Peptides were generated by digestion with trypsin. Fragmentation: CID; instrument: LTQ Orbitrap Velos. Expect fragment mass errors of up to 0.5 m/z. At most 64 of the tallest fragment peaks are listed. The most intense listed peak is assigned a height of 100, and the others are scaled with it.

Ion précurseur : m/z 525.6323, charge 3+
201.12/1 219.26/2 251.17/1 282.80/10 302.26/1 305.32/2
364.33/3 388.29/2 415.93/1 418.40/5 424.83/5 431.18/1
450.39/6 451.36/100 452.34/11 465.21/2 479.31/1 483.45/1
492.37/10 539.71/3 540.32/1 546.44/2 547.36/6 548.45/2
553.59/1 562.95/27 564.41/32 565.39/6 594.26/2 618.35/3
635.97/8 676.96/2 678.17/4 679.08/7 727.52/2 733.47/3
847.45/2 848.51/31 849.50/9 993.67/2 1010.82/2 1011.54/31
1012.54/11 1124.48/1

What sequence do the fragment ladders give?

The 3+ precursor at m/z 525.6323 corresponds to a neutral mass of 1573.875 Da.

For the y series, read from the C-terminus and start from water plus a proton (19.018):
y1 451.36: +432.34 = K(+304.21)
y2 564.41: +113.05 = L/I
y3 727.52: +163.11 = Y
Gap between the last y ion and the whole peptide (MH+): 847.36 = a gap, not read here

The b series goes from the N-terminus, and its starting value is a proton (1.007):
b1 418.40: +417.39 = L/I with the terminal +304.21
b2 547.36: +128.96 = E
b3 618.35: +70.99 = A
b4 733.47: +115.12 = D
b5 848.51: +115.04 = D
b6 1011.54: +163.03 = Y
From: last b ion; to: whole peptide (MH+ - H2O); difference: 545.33 = possibly K(+304.21) + L/I (order not shown)

The matched sequence, (itraq8)-LEADDYLK(itraq8), has a theoretical mass of 1573.881 Da. These steps cannot tell L from I.

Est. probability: 99%
Fragment matches: 451.36 = y1 +K(itraq8) | 564.41 = y2 +L | 282.80 = y2++ | 727.52 = y3 +Y | 364.33 = y3++ | 418.40 = b1 +(itraq8)-L | 547.36 = b2 +E | 618.35 = b3 +A | 733.47 = b4 +D | 848.51 = b5 +D | 424.83 = b5++ | 1011.54 = b6 +Y | 562.95 = b7++ +L | 452.34 = y1 iso1 | 548.45 = b2 iso1 | 565.39 = y2 iso1 | 849.50 = b5 iso1 | 1012.54 = b6 iso1